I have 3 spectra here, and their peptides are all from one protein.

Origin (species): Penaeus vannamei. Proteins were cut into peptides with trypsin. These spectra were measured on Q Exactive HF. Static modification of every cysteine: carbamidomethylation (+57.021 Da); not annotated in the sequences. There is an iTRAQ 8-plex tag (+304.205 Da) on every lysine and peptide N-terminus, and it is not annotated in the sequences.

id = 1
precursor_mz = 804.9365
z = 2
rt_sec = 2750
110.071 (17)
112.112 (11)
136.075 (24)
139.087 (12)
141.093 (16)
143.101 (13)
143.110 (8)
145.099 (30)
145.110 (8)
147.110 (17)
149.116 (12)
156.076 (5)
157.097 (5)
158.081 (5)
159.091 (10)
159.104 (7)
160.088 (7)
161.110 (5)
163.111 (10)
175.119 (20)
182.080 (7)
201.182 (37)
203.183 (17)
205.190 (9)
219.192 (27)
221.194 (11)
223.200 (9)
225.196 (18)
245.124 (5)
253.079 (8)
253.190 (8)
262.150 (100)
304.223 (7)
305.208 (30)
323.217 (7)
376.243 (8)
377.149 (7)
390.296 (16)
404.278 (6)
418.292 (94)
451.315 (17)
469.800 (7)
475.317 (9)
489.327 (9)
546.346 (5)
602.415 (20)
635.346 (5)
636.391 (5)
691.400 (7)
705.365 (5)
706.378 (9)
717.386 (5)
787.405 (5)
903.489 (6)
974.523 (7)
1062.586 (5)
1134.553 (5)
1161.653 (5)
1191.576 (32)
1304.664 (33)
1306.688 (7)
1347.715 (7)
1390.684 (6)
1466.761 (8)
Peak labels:
175.119,y1 +R
262.150,y2 +S
717.386,y7
903.489,y9 +VS
974.523,y10 +A
1134.553,y11 +C
1191.576,y12 +G
418.292,b1 +I
475.317,b2 +G
635.346,b3 +C
706.378,b4 +A
1062.586,b8
1161.653,b9 +V
1347.715,b11 +AD
245.124,y2-NH3
390.296,a1
Possible identities:
1. IGCAVSGLVADSR: 99%

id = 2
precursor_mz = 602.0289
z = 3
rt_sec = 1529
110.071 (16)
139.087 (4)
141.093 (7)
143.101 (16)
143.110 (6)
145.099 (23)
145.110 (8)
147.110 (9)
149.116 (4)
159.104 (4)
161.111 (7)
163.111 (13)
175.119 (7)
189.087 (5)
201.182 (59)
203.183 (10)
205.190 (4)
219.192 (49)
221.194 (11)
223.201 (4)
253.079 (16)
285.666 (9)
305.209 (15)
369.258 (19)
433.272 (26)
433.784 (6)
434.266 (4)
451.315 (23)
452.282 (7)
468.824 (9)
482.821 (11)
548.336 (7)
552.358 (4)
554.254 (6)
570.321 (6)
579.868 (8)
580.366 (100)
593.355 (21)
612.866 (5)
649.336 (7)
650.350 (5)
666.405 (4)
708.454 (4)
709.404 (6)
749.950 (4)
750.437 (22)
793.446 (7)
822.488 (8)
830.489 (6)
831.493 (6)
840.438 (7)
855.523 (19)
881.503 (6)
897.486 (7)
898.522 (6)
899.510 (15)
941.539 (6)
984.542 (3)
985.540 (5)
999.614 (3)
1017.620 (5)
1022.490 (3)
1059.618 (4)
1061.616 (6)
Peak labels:
451.315,y1 +K
580.366,y2 +E
709.404,y3 +E
840.438,y4 +M
369.258,b1 2+ +K
482.821,b3 2+ +QV
548.336,b4 2+ +M
612.866,b5 2+ +E
305.209,whole tag
Possible identities:
1. KQVMEEK: 95%

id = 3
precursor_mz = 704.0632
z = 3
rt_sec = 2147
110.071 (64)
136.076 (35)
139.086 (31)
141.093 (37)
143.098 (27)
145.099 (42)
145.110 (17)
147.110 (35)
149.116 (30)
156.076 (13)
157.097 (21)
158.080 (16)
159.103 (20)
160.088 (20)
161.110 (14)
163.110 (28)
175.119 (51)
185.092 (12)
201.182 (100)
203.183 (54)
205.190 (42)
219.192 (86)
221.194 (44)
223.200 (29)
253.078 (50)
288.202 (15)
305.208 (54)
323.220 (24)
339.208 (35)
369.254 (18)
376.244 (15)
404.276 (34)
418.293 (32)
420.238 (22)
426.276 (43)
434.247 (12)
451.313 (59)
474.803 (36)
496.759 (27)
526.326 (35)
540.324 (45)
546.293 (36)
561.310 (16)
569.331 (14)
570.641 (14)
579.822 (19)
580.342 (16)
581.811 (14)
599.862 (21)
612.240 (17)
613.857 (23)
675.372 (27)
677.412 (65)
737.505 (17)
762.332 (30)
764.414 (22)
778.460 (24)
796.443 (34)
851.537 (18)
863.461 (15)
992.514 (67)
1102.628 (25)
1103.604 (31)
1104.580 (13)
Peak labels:
451.313,y1 +K
677.412,y3 +PE
339.208,y3 2+
778.460,y4 +T
404.276,b1 +V
764.414,b5
863.461,b6 +V
992.514,b7 +E
305.208,whole tag
Possible identities:
1. VSGTN[Deamidated]VEVAAVTPEK: 95%

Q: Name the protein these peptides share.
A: Proteasome subunit alpha type (C7M84_009489, A0A3R7PNG1).

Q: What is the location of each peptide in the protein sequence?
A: IGCAVSGLVADSR (74-86), KQVMEEK (203-209), VSGTNVEVAAVTPEK (210-224).

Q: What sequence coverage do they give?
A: The peptides include 35 of the 241 residues of the protein (15%).